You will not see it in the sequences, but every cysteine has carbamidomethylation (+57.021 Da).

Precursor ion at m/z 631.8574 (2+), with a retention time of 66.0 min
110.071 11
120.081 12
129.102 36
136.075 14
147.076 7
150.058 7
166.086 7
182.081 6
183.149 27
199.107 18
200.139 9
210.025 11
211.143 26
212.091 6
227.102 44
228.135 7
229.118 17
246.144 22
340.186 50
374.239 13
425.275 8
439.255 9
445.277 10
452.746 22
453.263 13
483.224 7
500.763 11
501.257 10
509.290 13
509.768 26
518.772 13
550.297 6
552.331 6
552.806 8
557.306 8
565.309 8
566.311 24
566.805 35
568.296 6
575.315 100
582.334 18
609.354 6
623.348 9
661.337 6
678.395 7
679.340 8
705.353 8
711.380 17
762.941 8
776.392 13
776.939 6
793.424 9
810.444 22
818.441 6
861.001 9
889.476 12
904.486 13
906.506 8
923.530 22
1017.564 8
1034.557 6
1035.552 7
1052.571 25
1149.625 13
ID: LPELVEHAKNL 0.99
PTMs: none
From protein: Methylmalonate-semialdehyde/malonate-semialdehyde dehydrogenase [acylating], mitochondrial (ALDH6A1, Q02252)
Location: 333-343
Stretches of unproven order: none
Labelled peaks: 575.32 -> y10++ | 340.19 -> b3 | 227.10 -> internal-PE | 566.81 -> y10-NH3++ | 183.15 -> a2 | 211.14 -> b2 | 1052.57 -> y9 | 566.31 -> b10++ | 923.53 -> y8 | 810.44 -> y7 | 246.14 -> y2 | 582.33 -> y5 | 199.11 -> internal-PE-CO | 229.12 -> y2-NH3 | 711.38 -> y6 | 374.24 -> y3 | 1149.63 -> y10 | 509.29 -> b9++ | 889.48 -> b8 | 110.07 -> H immonium | 445.28 -> y4 | 793.42 -> y7-NH3 | 439.26 -> internal-PELV | 200.14 -> internal-AK | 623.35 -> prec-NH3++ | 1017.56 -> b9 | 705.35 -> internal-PELVEH | 565.31 -> y5-NH3 | 557.31 -> b10-H2O++ | 906.51 -> y8-NH3 | 228.14 -> y2-H2O | 1035.55 -> y9-NH3 | 568.30 -> internal-PELVE | 1034.56 -> y9-H2O | 818.44 -> b7

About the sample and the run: Sample source (organism): Homo sapiens. The sample: material: prefrontal cortex, sarkosyl-insoluble filament extract; clinical group: FTLD-TDP type C; extract: sarkosyl-insoluble, chymotrypsin digest; fraction: 4. enzyme=chymotrypsin. Precursors were fragmented using HCD; instrument: Q Exactive Plus.